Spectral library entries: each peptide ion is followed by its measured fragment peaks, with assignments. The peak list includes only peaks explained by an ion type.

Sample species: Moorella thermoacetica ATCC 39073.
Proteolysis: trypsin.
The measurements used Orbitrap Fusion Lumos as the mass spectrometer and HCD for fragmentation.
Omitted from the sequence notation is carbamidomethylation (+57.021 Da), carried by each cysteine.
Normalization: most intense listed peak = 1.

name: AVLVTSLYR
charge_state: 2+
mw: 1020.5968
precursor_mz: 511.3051
MZ: [136.076,143.118,171.113,175.119,185.165,213.160,284.197,538.298,639.347,738.415,851.500]
rel: [0.377,0.617,0.429,0.256,0.277,0.179,0.299,0.178,1.000,0.623,0.690]
label: ["imm(Y)","a2","b2","y1","internal-VL-28","internal-VL","b3","y4","y5","y6","y7"]
Estimated confidence: high, 99%

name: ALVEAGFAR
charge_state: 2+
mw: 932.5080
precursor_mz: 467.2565
MZ: [120.081,157.134,175.119,185.129,450.248,632.314,650.326,749.395]
rel: [0.106,0.691,0.165,0.478,0.281,0.116,1.000,0.967]
label: ["imm(F)","a2","y1","b2","y4","y6-18","y6","y7"]
Estimated confidence: fairly high, 90%

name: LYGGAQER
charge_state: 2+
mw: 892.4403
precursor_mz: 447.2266
MZ: [136.076,175.119,249.160,277.155,560.279,600.272,617.301,780.364]
rel: [0.551,0.151,0.315,0.037,0.085,0.043,1.000,0.324]
label: ["imm(Y)","y1","a2","b2","y5","y6-17","y6","y7"]
Estimated confidence: high, 98%